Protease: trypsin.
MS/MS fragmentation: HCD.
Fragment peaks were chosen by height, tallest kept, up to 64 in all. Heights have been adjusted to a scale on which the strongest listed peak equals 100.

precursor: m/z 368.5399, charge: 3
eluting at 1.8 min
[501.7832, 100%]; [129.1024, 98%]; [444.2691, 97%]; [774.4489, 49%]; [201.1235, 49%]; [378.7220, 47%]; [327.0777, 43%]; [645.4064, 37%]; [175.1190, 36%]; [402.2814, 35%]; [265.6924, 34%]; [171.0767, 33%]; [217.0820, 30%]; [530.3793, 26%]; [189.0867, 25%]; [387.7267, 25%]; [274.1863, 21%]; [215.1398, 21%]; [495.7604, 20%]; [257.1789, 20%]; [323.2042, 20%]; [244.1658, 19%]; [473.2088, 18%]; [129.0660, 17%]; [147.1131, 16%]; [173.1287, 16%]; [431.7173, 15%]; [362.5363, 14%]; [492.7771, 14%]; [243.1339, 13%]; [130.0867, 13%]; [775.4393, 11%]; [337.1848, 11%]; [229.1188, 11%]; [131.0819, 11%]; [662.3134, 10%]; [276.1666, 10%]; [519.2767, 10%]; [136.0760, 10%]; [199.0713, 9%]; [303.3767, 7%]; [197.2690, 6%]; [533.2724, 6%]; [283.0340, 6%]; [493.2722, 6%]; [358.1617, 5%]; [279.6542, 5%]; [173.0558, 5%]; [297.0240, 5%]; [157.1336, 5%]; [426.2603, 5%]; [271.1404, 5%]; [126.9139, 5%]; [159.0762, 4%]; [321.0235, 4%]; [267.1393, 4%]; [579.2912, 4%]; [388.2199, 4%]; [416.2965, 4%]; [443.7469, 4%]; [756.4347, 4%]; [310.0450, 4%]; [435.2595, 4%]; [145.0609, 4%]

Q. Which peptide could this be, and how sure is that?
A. TDIEDKKVR
Confidence: secure

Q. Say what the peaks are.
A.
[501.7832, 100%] y8++; [129.1024, 98%] ?; [444.2691, 97%] y7++; [774.4489, 49%] y6+; [201.1235, 49%] int DI-CO; [378.7220, 47%] y6-H2O++; [327.0777, 43%] ?; [645.4064, 37%] y5+; [175.1190, 36%] y1+; [402.2814, 35%] y3+; [265.6924, 34%] y4++; [171.0767, 33%] ?; [217.0820, 30%] b2+; [530.3793, 26%] y4+; [189.0867, 25%] a2+; [387.7267, 25%] y6++; [274.1863, 21%] y2+; [215.1398, 21%] int IE-CO; [495.7604, 20%] ?; [257.1789, 20%] y4-NH3++; [323.2042, 20%] y5++; [244.1658, 19%] ?; [473.2088, 18%] ?; [129.0660, 17%] ?; [147.1131, 16%] ?; [173.1287, 16%] ?; [431.7173, 15%] ?; [362.5363, 14%] precursor-H2O+++; [492.7771, 14%] y8-H2O++; [243.1339, 13%] int IE; [130.0867, 13%] ?; [775.4393, 11%] ?; [337.1848, 11%] ?; [229.1188, 11%] int DI; [131.0819, 11%] ?; [662.3134, 10%] ?; [276.1666, 10%] ?; [519.2767, 10%] ?; [136.0760, 10%] ?; [199.0713, 9%] b2-H2O+; [303.3767, 7%] ?; [197.2690, 6%] ?; [533.2724, 6%] ?; [283.0340, 6%] ?; [493.2722, 6%] y8-NH3++; [358.1617, 5%] int DIE; [279.6542, 5%] ?; [173.0558, 5%] ?; [297.0240, 5%] ?; [157.1336, 5%] ?; [426.2603, 5%] ?; [271.1404, 5%] ?; [126.9139, 5%] ?; [159.0762, 4%] ?; [321.0235, 4%] ?; [267.1393, 4%] ?; [579.2912, 4%] ?; [388.2199, 4%] ?; [416.2965, 4%] ?; [443.7469, 4%] ?; [756.4347, 4%] y6-H2O+; [310.0450, 4%] ?; [435.2595, 4%] y7-H2O++; [145.0609, 4%] ?